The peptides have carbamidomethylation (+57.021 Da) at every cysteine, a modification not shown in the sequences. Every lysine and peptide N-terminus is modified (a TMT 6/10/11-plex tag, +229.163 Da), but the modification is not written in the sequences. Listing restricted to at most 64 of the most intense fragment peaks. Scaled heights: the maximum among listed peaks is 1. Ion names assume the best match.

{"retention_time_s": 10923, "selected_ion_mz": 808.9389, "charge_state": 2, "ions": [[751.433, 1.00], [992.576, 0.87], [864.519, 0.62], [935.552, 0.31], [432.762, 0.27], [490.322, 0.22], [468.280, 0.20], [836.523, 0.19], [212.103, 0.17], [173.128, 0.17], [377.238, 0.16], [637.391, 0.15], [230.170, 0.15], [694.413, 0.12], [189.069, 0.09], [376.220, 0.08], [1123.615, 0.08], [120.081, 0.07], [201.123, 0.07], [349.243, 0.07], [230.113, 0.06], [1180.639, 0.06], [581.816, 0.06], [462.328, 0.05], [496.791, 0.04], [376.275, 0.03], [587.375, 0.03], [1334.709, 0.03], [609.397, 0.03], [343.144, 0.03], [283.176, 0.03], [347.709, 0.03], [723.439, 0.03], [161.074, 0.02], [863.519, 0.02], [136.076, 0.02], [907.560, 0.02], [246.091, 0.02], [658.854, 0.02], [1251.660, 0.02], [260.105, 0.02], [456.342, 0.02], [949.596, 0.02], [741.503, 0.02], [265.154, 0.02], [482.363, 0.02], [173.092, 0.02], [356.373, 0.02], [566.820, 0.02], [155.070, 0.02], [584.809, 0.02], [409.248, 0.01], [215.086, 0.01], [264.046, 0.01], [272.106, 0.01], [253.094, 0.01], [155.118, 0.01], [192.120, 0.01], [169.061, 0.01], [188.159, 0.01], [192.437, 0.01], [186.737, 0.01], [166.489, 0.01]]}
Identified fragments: y2 +VF at 265.15 | b1 +F at 377.24 | b2 +L at 490.32 | b3 +F at 637.39 | b4 +G at 694.41 | b5 +G at 751.43 | b6 +L at 864.52 | b7 +A at 935.55 | b8 +G at 992.58 | b9 +M at 1123.62 | b10 +G at 1180.64 | b12-H2O at 1334.71 | a1 at 349.24 | a2 at 462.33 | a3 at 609.40 | a5 at 723.44 | a6 at 836.52 | a7 at 907.56 | int. GM-CO at 161.07 | int. AT at 173.09 | int. TV-CO at 173.13 | int. GM at 189.07 | int. TV at 201.12 | int. GAT-H2O at 212.10 | int. GAT at 230.11 | int. GMG at 246.09 | int. AGM at 260.11 | immonium F at 120.08 | tag ion at 230.17
Top hit: FLFGGLAGMGATVF
Chance of being right: 0.99
PTMs: only the fixed ones | Chemical formula: C75[13C]4H118N15[15N]O18S | Monoisotopic mass: 1615.8635 Da | Mass error: -0.2 ppm | Backbone bonds with an ion: 11 of 13 | Specificity: one end was not made by the enzyme | Order not fixed by the main ion series: A11-T12, V13-F14

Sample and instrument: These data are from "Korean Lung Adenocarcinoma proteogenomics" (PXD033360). Source species: Homo sapiens. Protease for the digest: trypsin. Acquired on Q Exactive with HCD.